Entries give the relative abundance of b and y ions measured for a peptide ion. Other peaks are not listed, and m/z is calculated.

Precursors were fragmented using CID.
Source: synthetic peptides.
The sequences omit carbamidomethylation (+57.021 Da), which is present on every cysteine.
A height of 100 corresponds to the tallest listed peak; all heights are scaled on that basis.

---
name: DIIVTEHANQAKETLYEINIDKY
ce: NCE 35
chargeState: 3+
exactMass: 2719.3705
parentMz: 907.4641
mz_values: [1140.561,1206.108,1190.095,1057.520,1192.596,1025.516,1092.053,1148.595,1246.637,1035.031,978.489,765.414,1271.652,832.436,1090.037,1121.559,652.330,894.457,956.986,725.370,1170.604,1400.694,342.202,993.500,425.203,775.894,879.457,1270.156,808.420,310.176,864.446,800.417,441.271,921.468,538.287,1320.691,913.968,542.318,636.330,671.361,1528.789,1663.865,561.283,660.849,1449.733,1599.826,1727.885,700.851,1550.781,596.801,1826.928,1841.928,1955.971,497.254,440.232,529.264,447.732,383.211,1912.965]
intensity_values: [100,77,67,53,52,44,41,36,33,28,28,26,26,25,22,22,20,17,17,16,15,12,12,12,11,11,10,10,10,8,7,7,6,6,4,4,3,3,3,2,2,2,2,1,1,1,1,1,1,1,1,1,1,1,1,1,1,1,1]
assignment: ["y19++","b21++","y20++","y8+","b11+","y17++","b19++","b20++","y21++","b18++","b17++","y6+","y10+","b15++","y18++","b10+","y5+","y7+","y16++","b13++","y9+","y11+","b3+","b9+","y3+","b14++","b8+","b22++","b7+","y2+","y14++","y13++","b4+","y15++","y4+","b12+","b16++","b5+","y10++","b6+","y12+","b15+","b10++","b12++","b13+","y13+","y14+","y11++","b14+","b11++","b16+","y15+","b17+","b9++","b8++","y8++","y7++","y6++","y16+"]

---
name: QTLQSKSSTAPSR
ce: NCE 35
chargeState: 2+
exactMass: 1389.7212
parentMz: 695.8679
mz_values: [705.353,920.480,581.315,359.204,618.321,833.448,1048.538,430.241,1032.532,631.839,531.289,1161.622,343.198,524.773,961.495,558.288,230.114,460.743,471.256,860.447,773.415,516.770,262.151,1216.617,417.227,608.812,1129.585,1262.670,387.211,481.251,353.180]
intensity_values: [100,68,51,49,36,34,30,21,19,19,15,14,9,9,8,8,5,4,4,4,3,2,2,2,1,1,1,1,1,1,1]
assignment: ["y7+","y9+","y11++","y3+","y6+","y8+","y10+","y4+","b10+","y12++","y5+","y11+","b3+","y10++","b9+","b5+","b2+","y9++","b4+","b8+","b7+","b10++","y2+","b12+","y8++","b12++","b11+","y12+","b7++","b9++","y7++"]

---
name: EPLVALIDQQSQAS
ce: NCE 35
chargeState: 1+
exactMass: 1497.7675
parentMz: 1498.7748
mz_values: [1393.732,1322.695,1107.604,1194.636,736.460,979.546,1060.527,851.487,1159.595,989.490,623.376,876.406,763.322,648.295,1272.679,510.292,1369.732,520.236,439.255]
intensity_values: [100,43,26,13,12,11,10,8,6,6,6,5,3,3,2,1,1,1,1]
assignment: ["b13+","b12+","b10+","b11+","b7+","b9+","y10+","b8+","y11+","y9+","b6+","y8+","y7+","y6+","y12+","b5+","y13+","y5+","b4+"]

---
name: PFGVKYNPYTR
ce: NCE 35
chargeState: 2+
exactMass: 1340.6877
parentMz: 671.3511
mz_values: [813.389,941.484,622.825,650.326,549.291,536.283,1097.574,302.150,401.218,245.128,471.246,806.420,1040.552,529.313,692.377,1167.583,276.167,1244.642,520.780,1066.536,439.230,533.771,584.295,903.472,452.240,403.713,346.692,407.198,265.160]
intensity_values: [100,76,48,38,38,30,28,26,22,13,12,11,8,7,5,4,3,3,2,2,1,1,1,1,1,1,1,1,1]
assignment: ["y6+","y7+","y10++","y5+","y9++","y4+","y9+","b3+","b4+","b2+","y7++","b7+","y8+","b5+","b6+","b10+","y2+","y10+","y8++","b9+","y3+","b9++","b10++","b8+","b8++","b7++","b6++","y6++","b5++"]

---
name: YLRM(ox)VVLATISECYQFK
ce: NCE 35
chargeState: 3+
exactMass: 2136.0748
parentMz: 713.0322
mz_values: [961.408,580.291,962.549,588.274,874.376,922.458,585.303,632.360,532.302,745.334,858.428,995.992,294.181,422.240,891.512,778.428,776.897,481.778,779.403,1063.597,1074.492,446.260,1176.681,537.750,1175.540,340.183,481.208,373.171,389.718,437.692,1246.577,277.155,1263.713,293.155,1392.755]
intensity_values: [100,90,64,43,40,38,35,34,22,22,19,17,15,15,13,13,11,11,9,9,9,8,8,7,7,6,5,4,4,4,2,1,1,1,1]
assignment: ["y7+","b4+","b8+","y9++","y6+","b15++","y4+","b11++","b9++","y5+","b14++","b16++","y2+","y3+","b7+","b6+","b13++","b8++","y13++","b9+","y8+","b7++","b10+","y8++","y9+","b5++","y7++","y5++","b6++","y6++","y10+","b2+","b11+","y4++","b12+"]

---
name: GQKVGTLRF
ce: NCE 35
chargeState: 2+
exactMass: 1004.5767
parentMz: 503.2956
mz_values: [593.341,692.409,410.756,413.251,820.504,420.756,314.182,186.087,536.319,297.174,435.271,322.187,470.272,166.086,571.320,684.404,840.505,474.785,346.708,286.164,207.129]
intensity_values: [100,85,63,41,19,16,10,9,7,6,5,4,4,1,1,1,1,1,1,1,1]
assignment: ["y5+","y6+","y7++","b4+","y7+","b8++","b3+","b2+","y4+","y5++","y3+","y2+","b5+","y1+","b6+","b7+","b8+","y8++","y6++","b6++","b4++"]

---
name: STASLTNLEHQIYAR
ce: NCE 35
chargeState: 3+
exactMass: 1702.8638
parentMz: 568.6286
mz_values: [758.399,622.823,722.881,679.365,409.219,394.214,648.333,515.277,522.303,189.087,561.288,460.240,458.735,788.415,527.762,650.362,591.791,729.865,787.421,347.156,260.124,917.457,916.464,246.156,175.119,808.923,675.331,1182.575,1029.548]
intensity_values: [100,38,23,9,6,6,6,5,5,5,4,3,3,3,2,2,2,2,2,2,1,1,1,1,1,1,1,1,1]
assignment: ["y13++","y10++","y12++","y11++","y3+","y6++","b12++","y8++","y4+","b2+","b6+","b5+","y7++","b8+","b10++","y5+","b11++","b13++","y6+","b4+","b3+","b9+","y7+","y2+","y1+","y14++","b7+","b11+","y8+"]